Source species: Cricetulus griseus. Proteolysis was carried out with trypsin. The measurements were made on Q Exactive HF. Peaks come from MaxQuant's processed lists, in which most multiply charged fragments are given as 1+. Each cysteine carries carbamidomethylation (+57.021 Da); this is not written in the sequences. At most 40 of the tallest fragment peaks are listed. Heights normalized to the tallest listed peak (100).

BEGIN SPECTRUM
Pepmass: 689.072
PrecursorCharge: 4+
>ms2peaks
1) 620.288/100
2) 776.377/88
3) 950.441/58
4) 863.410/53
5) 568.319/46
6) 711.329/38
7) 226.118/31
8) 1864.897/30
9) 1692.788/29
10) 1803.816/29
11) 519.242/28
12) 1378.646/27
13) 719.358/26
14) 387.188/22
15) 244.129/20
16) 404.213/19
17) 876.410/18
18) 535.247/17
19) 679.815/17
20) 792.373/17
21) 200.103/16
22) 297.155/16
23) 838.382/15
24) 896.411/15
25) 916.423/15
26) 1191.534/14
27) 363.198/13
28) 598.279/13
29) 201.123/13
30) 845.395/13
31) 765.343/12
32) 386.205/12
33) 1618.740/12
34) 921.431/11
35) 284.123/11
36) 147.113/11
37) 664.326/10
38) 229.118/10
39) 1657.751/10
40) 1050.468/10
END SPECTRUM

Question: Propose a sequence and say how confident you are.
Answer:
1. (ac)-AADKPADQGAEKHEGAGQSSGVTDQEK [99%]

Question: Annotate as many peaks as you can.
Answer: 147.113 y1 | 201.123 VT internal | 244.129 DK internal | 284.123 PAD internal | 386.205 y3-18 | 387.188 y3-17 | 404.213 y3 | 519.242 y4 | 620.288 y5 | 711.329 b7 | 719.358 y6 | 765.343 y15^2 | 776.377 y7 | 838.382 b17^2 | 845.395 y8-18 | 863.410 y8 | 896.411 b9 | 950.441 y9 | 1618.740 b16 | 1803.816 b18

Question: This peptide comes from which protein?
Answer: CCR4-NOT transcription complex subunit 10 (Cnot10, A0A8C2N239), residues 2 to 28.

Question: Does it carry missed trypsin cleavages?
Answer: Missed sites: 1, after K12.